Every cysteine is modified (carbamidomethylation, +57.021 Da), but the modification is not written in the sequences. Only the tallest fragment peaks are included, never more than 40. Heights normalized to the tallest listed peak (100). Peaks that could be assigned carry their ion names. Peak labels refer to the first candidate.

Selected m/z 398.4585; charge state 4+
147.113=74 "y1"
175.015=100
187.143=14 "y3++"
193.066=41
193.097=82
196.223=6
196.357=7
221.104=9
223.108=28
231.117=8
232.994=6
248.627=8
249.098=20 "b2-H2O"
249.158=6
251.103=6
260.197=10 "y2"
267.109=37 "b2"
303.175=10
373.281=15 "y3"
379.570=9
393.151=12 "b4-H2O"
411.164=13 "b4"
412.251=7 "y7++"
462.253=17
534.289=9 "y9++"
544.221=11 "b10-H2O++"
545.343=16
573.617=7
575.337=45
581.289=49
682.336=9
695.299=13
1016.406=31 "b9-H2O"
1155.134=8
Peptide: EHGSLDEHEAILLK [high]
Formula: C69H111N19O24; Theoretical neutral mass: 1589.8049 Da; Bond coverage: 7 of 13; Species: Caenorhabditis elegans; Observed mass: 1589.805 Da

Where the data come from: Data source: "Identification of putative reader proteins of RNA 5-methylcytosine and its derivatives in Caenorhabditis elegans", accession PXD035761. Sample organism: Caenorhabditis elegans. Recorded for this sample: material: whole worm lysate, RNA bait pulldown; time: gravid adult; medium: NGM plates with E. coli HB101. Proteins were cut into peptides with trypsin. Instrument of acquisition: Q Exactive. Note that fragments of known charge are reported as if singly charged.